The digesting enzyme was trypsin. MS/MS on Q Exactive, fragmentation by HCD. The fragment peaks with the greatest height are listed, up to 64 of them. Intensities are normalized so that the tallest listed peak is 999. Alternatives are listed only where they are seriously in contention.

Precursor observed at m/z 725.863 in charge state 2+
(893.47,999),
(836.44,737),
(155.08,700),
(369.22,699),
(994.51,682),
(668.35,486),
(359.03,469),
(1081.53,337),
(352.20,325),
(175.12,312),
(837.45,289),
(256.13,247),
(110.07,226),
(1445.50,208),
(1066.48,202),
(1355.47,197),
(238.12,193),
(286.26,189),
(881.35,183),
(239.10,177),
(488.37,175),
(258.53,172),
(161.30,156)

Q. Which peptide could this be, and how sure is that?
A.
* PGTNSTGPAPMAPPR (firm)

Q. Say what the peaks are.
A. 175.12 [y1], 369.22 [y3], 668.35 [y6], 836.44 [y8], 893.47 [y9], 994.51 [y10], 1081.53 [y11], 155.08 [b2], 256.13 [b3], 352.20 [y3-NH3], 238.12 [b3-H2O]